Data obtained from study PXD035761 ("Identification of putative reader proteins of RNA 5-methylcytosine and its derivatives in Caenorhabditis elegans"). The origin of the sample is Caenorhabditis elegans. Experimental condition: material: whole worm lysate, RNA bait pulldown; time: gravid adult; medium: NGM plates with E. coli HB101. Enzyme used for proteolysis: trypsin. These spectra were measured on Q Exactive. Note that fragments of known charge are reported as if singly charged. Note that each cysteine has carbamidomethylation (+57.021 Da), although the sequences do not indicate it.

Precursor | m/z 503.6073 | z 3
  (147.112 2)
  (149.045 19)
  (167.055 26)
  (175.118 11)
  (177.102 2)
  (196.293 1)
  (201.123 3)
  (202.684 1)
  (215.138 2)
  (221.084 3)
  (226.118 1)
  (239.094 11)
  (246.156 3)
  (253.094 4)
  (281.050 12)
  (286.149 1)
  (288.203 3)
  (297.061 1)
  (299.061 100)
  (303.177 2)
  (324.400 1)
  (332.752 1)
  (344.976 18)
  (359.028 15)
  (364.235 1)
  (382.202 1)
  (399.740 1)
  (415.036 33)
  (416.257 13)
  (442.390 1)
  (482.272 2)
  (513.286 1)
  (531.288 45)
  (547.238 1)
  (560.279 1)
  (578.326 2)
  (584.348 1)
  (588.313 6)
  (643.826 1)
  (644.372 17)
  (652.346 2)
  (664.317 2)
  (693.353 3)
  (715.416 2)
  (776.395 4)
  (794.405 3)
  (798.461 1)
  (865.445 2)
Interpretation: LLHDVDTAIDLQR
Posterior probability: 0.99
Modifications: none; Elemental formula: C65H109N19O22; Intensity explained: 27%; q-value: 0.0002; Organism: Caenorhabditis elegans; Residues whose order the peaks leave open: L1-H3, D4-V5
Identified fragments:
y1 +R	175.12
y2 +Q	303.18
y3 +L	416.26
y4 +D	531.29
y5 +I	644.37
y6 +A	715.42
b3 +LLH	364.24
b5 +DV	578.33
b6 +D	693.35
b7 +T	794.41
b8 +A	865.45
y2-NH3	286.15
b7-H2O	776.40